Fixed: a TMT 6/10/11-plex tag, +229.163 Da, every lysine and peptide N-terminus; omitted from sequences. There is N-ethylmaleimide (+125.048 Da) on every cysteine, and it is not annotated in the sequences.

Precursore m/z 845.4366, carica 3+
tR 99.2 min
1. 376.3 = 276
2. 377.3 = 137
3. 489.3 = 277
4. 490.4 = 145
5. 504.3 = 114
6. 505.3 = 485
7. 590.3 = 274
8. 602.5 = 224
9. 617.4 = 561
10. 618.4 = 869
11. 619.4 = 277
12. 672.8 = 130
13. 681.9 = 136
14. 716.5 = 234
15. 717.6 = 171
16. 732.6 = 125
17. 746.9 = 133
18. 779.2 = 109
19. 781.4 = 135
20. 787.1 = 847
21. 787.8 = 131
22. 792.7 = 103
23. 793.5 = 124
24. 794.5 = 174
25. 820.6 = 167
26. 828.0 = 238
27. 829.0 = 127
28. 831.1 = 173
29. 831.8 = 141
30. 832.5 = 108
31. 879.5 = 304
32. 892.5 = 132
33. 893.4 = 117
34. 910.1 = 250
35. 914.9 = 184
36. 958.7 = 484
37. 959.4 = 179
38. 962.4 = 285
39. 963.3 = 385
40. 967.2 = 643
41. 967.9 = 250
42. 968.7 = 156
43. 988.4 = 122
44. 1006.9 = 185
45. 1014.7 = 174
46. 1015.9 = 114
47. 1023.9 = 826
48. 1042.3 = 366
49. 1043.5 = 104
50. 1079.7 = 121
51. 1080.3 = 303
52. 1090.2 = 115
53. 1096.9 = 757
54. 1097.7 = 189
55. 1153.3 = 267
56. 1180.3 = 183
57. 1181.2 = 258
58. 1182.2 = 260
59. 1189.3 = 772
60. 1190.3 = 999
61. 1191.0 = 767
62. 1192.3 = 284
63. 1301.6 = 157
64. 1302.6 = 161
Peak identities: 376.3 = y1+; 489.3 = y2+; 602.5 = y3+; 617.4 = b7++; 716.5 = y4+; 746.9 = b9++; 787.1 = y10++; 879.5 = y5+; 910.1 = b11++; 958.7 = y12++; 962.4 = b5+; 967.2 = b12++; 1023.9 = b13++; 1080.3 = b14++; 1096.9 = y14++; 1301.6 = y8+; 1302.6 = y8+ 13C
Candidate sequences:
#1 LFECDRDQMYYNLLK: 0.99
Molecular formula: C109[13C]8H178N24[15N]2O32S2; Precursor error: +5.1 ppm; Cleavages seen: 10 of 14; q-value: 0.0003; Species: Mus musculus

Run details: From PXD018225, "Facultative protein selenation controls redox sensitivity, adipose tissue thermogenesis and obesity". The sample is from Mus musculus. The protease used was trypsin. The instrument was LTQ Orbitrap Velos, and the fragmentation method was CID. Expect fragment mass errors of up to 0.5 m/z.